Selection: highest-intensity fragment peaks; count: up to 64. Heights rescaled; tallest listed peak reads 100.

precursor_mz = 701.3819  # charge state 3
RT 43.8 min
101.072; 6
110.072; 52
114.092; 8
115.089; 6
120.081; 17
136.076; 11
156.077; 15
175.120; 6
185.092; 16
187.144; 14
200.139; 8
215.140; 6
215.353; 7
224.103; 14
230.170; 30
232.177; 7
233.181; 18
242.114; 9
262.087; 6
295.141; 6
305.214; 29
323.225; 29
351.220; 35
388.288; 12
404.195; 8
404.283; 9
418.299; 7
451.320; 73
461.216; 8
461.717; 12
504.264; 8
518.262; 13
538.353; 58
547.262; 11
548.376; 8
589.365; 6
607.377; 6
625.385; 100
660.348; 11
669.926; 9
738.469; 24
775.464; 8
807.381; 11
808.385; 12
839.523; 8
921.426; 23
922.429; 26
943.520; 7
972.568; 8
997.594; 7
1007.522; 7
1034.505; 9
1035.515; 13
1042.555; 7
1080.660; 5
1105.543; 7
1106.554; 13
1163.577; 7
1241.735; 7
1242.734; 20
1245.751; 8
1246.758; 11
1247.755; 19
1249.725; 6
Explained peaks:
101.072	imm. Q
120.081	imm. F
305.214	intact tag
404.195	b6++
451.320	y1
461.216	b7++
538.353	y2
547.262	b4
607.377	y3-H2O
625.385	y3
660.348	b5
738.469	y4
807.381	b6
839.523	y5
921.426	b7
922.429	b7 M+1
997.594	y7
1034.505	b8
1105.543	b9
ID: FRQDLM(ox)NIAGTTLSSK(tmtpro) (firm, 99%)
Modifications: oxidation on M6 and a TMTpro tag on K16
Elemental formula: C84[13C]7H153N23[15N]2O29S
Monoisotopic mass: 2101.1162 Da
Precursor mass error: +3.6 ppm
Share of listed intensity explained: 45%
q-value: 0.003
Source protein: T-complex protein 1 subunit beta (CCT2, P78371)
Position in protein: 155-170
Order not fixed by the main ion series: F1-D4, G10-T11

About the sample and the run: Sample origin: Homo sapiens. The sample: material: cells; health: childhood B cell precursor acute lymphoblastic leukemia; extract: soluble protein after heat treatment; fraction: 55. Enzyme: trypsin. Fragmentation: HCD; instrument: Q Exactive HF.